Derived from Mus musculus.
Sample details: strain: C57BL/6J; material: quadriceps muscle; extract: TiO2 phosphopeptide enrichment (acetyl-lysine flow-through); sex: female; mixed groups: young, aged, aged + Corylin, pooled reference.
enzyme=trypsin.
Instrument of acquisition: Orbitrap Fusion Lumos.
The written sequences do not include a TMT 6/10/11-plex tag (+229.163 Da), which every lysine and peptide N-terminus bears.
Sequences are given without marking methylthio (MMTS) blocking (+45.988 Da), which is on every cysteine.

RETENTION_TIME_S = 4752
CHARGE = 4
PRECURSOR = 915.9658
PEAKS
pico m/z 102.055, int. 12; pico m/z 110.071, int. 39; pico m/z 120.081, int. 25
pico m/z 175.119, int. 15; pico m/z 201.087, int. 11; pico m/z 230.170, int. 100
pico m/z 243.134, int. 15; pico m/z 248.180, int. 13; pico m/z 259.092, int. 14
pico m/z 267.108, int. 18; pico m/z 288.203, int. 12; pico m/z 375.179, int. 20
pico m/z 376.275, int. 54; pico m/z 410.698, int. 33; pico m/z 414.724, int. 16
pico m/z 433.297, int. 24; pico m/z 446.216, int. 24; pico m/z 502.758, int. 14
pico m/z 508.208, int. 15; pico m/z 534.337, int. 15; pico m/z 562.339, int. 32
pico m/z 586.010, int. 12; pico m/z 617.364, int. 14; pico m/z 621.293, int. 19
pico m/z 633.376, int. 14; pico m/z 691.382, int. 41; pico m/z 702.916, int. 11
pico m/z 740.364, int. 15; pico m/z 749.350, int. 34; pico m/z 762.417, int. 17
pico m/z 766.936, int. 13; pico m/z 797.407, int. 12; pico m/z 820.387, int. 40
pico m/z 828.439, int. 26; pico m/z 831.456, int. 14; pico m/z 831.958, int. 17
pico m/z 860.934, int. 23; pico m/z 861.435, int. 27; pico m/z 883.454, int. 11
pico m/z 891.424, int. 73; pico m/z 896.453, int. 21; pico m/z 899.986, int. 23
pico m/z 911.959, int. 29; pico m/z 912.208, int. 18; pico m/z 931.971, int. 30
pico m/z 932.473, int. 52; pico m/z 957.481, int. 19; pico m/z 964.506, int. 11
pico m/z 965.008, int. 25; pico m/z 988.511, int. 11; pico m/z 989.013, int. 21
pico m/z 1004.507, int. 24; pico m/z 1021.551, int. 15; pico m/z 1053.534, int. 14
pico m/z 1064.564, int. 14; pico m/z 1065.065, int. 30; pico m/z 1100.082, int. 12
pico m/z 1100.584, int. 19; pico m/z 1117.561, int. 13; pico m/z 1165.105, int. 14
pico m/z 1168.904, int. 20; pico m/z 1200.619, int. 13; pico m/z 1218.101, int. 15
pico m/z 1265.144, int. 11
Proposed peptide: QVEQEKCELQAALEEAEASLEHEEGK (confidence 30%) / QVEQEKCEIQAALEEAEASLEHEEGK (confidence 30%)
Leucine and isoleucine cannot be told apart here.
Identified fragments (best match): {"Imm-E": 102.055, "Imm-H": 110.071, "intact tag": 230.170, "y1": 376.275, "y5++": 414.724, "y2": 433.297, "y3": 562.339, "y4": 691.382, "y5": 828.439, "y6": 957.481, "y7-NH3": 1053.534}